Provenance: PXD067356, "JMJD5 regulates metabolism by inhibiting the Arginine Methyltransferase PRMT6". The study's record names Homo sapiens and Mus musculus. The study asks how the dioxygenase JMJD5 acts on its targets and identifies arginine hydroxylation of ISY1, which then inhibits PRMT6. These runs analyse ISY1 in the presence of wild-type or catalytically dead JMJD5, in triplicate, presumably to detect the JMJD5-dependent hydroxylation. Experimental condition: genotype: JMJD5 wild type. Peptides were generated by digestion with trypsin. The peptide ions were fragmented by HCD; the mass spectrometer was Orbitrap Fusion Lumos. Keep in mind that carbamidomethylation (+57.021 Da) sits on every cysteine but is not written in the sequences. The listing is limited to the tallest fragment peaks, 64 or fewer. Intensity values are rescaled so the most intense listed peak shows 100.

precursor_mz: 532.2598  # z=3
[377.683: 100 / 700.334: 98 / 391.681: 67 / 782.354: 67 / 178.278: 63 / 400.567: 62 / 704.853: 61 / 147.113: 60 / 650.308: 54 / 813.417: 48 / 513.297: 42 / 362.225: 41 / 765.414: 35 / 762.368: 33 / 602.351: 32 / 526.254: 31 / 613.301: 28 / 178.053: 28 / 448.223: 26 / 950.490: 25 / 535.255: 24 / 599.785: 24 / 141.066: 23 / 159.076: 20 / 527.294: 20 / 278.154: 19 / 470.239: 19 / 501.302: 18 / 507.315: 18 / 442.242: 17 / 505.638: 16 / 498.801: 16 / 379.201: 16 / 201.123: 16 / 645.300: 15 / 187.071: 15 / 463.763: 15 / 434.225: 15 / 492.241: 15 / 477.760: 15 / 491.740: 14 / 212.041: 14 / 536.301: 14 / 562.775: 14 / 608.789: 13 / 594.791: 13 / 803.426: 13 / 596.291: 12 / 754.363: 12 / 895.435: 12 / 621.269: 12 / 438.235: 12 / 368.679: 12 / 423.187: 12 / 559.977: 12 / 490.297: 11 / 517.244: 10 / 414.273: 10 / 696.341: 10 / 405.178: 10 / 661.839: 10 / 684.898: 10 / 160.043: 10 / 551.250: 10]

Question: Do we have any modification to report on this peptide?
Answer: No, nothing to report.

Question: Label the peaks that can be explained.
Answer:
147.113: y1
278.154: y2
379.201: y3
613.301: y5
700.334: y6
813.417: y7
704.853: y12²⁺
470.239: y12³⁺
762.368: y13²⁺
187.071: b2
645.300: b6
782.354: b7
391.681: b7²⁺
895.435: b8
448.223: b8²⁺
491.740: b9²⁺
535.255: b10²⁺
608.789: b11²⁺
696.341: y12-NH3²⁺
599.785: b11-H2O²⁺
650.308: b12-H2O²⁺
159.076: a2
754.363: a7
526.254: prec-H2O³⁺
201.123: int LS
423.187: int SSFT
492.241: b9²⁺ isotope

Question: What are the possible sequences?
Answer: ADSQRSHLSSFTMK (very high, 99%)